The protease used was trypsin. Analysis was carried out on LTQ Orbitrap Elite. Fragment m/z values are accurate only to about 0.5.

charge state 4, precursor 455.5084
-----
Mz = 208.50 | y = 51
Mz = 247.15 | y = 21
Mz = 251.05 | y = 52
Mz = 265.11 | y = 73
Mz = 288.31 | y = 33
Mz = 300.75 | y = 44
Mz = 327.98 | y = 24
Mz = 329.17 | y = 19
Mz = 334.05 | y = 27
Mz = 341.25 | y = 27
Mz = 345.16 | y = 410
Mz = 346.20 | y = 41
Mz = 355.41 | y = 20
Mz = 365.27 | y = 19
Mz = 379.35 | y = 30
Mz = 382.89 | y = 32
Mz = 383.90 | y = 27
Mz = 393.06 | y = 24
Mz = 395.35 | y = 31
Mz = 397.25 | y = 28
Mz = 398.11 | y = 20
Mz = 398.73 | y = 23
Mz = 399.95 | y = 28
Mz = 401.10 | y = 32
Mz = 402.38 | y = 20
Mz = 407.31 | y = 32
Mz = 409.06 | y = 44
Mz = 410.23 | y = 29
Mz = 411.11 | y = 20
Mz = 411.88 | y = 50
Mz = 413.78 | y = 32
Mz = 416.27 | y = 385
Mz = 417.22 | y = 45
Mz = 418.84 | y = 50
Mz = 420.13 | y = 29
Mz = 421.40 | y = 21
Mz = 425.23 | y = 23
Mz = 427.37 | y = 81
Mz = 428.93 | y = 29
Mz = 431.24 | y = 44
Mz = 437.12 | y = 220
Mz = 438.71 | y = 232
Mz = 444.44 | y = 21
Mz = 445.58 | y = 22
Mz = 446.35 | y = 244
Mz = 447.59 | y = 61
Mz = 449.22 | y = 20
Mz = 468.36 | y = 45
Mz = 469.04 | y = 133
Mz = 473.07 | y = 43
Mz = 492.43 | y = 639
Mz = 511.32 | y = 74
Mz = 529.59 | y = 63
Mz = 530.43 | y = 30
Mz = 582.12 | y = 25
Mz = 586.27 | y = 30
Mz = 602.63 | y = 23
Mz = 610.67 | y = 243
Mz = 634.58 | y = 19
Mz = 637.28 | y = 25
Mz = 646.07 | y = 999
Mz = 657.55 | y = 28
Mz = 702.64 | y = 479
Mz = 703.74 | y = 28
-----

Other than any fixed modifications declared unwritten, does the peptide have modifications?
Negative.

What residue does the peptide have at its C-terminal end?
Arginine, R.

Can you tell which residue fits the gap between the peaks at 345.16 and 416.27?
The separation is 71.11, consistent with alanine (A) at residue mass 71.04.

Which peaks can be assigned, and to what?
{"b13^2+": 646.07, "b15^3+": 492.43, "b14^2+": 702.64, "y3": 345.16, "y4": 416.27, "b12^2+": 610.67, "b14^3+": 469.04, "y4 M+1": 417.22, "b6": 586.27}

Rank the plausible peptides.
KGDTALADKFTAAIAGIR, probability 0.99

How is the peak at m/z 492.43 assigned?
At m/z 492.43 the ion is b15^3+, which denotes the first 15 residues (KGDTALADKFTAAIA), charge 3+.

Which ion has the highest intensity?
The signal at m/z 646.07 is annotated b13^2+: the first 13 residues (KGDTALADKFTAA), charge 2+.